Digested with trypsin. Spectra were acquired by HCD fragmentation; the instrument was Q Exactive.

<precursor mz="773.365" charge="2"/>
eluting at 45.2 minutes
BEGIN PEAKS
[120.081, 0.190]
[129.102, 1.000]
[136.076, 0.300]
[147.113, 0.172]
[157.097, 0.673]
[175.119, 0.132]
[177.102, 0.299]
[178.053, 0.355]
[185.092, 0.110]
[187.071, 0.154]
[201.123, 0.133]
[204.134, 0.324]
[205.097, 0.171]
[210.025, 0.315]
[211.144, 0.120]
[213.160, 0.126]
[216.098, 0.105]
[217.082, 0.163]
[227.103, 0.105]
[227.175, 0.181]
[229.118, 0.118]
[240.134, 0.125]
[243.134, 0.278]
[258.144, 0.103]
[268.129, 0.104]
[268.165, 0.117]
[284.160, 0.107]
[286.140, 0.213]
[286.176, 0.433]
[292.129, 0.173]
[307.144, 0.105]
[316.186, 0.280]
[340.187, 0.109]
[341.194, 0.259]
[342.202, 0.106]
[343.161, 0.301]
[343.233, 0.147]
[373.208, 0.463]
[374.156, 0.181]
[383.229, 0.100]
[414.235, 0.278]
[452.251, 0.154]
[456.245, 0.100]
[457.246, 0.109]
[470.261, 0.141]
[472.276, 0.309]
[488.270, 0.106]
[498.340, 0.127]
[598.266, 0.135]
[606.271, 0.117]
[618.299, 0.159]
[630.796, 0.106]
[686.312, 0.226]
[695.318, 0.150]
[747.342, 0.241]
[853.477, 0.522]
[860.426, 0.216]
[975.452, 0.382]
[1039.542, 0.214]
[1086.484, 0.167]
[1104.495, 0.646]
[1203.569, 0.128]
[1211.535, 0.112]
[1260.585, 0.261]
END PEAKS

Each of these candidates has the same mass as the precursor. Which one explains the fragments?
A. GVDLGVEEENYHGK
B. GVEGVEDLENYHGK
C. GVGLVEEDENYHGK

B: GVEGVEDLENYHGK. Per candidate, the matched b and y ions number 8 for A, 15 for B and 7 for C.

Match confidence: 99%
Annotation: a(2) 129.102; imm(Y) 136.076; y(1) 147.113; b(2) 157.097; EG internal 187.071; VE-CO internal 201.123; y(2) 204.134; VE internal 229.118; LE internal 243.134; a(3) 258.144; b(3)-H2O 268.129; b(3) 286.140; y(3) 341.194; b(4) 343.161; y(5) 618.299; y(11)^2 630.796; y(12)^2 695.318; y(6) 747.342; y(7) 860.426; y(8) 975.452; y(9)-H2O 1086.484; y(9) 1104.495; y(10) 1203.569; y(11) 1260.585